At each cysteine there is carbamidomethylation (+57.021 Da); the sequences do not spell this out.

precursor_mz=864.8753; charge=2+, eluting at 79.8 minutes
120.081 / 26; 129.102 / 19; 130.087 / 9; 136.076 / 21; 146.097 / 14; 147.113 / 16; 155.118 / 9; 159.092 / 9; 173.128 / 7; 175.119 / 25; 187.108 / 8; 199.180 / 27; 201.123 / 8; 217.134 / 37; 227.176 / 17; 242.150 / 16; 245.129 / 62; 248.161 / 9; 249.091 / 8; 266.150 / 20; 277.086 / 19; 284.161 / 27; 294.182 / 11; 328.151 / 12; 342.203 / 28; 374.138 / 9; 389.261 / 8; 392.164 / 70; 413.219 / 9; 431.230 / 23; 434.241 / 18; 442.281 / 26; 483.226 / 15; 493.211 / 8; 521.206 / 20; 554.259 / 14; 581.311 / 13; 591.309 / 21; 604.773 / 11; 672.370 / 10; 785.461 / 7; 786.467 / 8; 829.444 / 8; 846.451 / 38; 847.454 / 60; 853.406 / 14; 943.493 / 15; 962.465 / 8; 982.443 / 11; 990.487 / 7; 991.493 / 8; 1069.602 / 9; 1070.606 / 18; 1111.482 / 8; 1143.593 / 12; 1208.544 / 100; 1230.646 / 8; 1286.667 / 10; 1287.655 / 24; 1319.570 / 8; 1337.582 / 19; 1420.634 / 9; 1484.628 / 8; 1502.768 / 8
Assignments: 175.119: y1 +R, 591.309: y5, 853.406: y7 +FD, 982.443: y8 +E, 1111.482: y9 +E, 1208.544: y10 +P, 604.773: y10++, 1337.582: y11 +E, 1484.628: y12 +M[+15.9949], 245.129: b2 +[+26.0157]-FA, 392.164: b3 +M[+15.9949], 521.206: b4 +E, 1319.570: y11-H2O, 554.259: b5-CH4SO, 146.097: a1, 217.134: a2, 493.211: a4, 374.138: int(M[+15.9949]EP), 120.081: imm. F
Possible sequences:
* [+26.0157]-FAM[+15.9949]EPEEFDSDTLR (85%)
Monoisotopic mass: 1727.7349 Da
Precursor error: +0.7 ppm
Cleavages seen: 8 of 13
Organism: Mus musculus

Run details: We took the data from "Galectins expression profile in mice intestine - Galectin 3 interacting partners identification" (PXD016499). Source organism: Mus musculus. Sample details: strain: C57BL/6; material: jejunum enterocytes. Cleavage enzyme: trypsin. The method of fragmentation was HCD.